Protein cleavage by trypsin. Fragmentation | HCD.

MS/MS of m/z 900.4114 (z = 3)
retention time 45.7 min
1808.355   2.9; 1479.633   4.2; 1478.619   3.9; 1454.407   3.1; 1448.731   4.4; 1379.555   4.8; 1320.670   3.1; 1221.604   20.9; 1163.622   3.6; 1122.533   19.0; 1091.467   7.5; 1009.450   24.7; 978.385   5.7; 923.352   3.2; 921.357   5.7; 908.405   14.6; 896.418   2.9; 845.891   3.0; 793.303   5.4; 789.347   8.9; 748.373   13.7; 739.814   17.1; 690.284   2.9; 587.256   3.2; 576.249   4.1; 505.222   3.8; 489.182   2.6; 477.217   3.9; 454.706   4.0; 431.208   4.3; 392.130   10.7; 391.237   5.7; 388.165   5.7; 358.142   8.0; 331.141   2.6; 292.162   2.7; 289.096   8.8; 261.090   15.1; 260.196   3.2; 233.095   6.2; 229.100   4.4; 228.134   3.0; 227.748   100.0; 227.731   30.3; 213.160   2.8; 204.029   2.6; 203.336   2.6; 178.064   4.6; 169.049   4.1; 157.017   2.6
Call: MEMLAGC(cam)GAGIC(cam)QVVITC(cam)PMEMLK, 99%
Modifications: carbamidomethylation on C7, carbamidomethylation on C12 and carbamidomethylation on C18; Molecular formula: C111H191N29O34S7; Monoisotopic mass: 2698.2153 Da; Intensity explained: 51%; Backbone bonds with an ion: 16 of 23; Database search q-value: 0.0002; Neutral mass: 2698.212 Da; Stretches of unproven order: M1-E2, L4-A5, G6-C7, G8-A9, P19-E21, L23-K24
Assignments: [(1009.450, "y8"), (1221.604, "y10"), (1122.533, "y9"), (261.090, "b2"), (908.405, "y7"), (748.373, "y6"), (392.130, "b3"), (289.096, "internal C(cam)Q"), (358.142, "internal PME"), (1091.467, "b11"), (233.095, "a2"), (391.237, "y3"), (921.357, "b9"), (978.385, "b10"), (388.165, "internal C(cam)QV"), (793.303, "b7"), (1379.555, "b13"), (1448.731, "y12"), (229.100, "internal PM"), (1479.633, "b14 isotope"), (576.249, "b5"), (454.706, "y7++"), (1478.619, "b14"), (260.196, "y2"), (1320.670, "y11"), (228.134, "internal QV"), (213.160, "internal VI"), (331.141, "internal GIC(cam)"), (489.182, "internal PMEM")]